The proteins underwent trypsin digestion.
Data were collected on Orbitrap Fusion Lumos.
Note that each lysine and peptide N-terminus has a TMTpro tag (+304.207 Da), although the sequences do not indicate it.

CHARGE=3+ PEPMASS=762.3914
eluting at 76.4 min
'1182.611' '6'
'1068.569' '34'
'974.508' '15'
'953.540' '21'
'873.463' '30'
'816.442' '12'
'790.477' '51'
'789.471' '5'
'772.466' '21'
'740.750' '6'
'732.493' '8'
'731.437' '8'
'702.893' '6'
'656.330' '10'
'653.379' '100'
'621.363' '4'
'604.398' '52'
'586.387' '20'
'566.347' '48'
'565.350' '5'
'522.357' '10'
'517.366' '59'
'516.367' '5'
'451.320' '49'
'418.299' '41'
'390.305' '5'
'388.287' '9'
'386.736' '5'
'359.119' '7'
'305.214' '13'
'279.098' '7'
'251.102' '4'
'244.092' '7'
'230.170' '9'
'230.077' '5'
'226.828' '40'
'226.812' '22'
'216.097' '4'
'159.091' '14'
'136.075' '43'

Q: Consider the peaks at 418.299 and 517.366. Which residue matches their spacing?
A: A difference of 99.067 is observed; it matches valine (V), residue mass 99.068.

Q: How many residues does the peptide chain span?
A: 14 residues in total.

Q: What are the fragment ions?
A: 451.320 y1 | 566.347 y2 | 653.379 y3 | 816.442 y4 | 873.463 y5 | 974.508 y6 | 418.299 b1 | 517.366 b2 | 604.398 b3 | 790.477 b4 | 953.540 b5 | 1068.569 b6 | 1182.611 b7 | 586.387 b3-H2O | 772.466 b4-H2O | 390.305 a1 | 216.097 internal NE-CO | 230.077 internal DN | 244.092 internal NE | 251.102 internal YS | 279.098 internal YD | 359.119 internal DNE | 136.075 Y immonium | 159.091 W immonium | 305.214 intact tag

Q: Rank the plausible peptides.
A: LVSWYDNETGYSN[+0.9840]K 99%

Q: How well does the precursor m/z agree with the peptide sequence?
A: The calculated m/z equals 762.3909; accordingly, the error equals +0.7 ppm.

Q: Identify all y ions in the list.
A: y1, y2, y3, y4, y5 and y6.

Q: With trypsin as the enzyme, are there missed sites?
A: No, none.

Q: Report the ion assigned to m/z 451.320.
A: Ion: y1. m/z: 451.320. Corresponds to the last residue (K), charge 1+.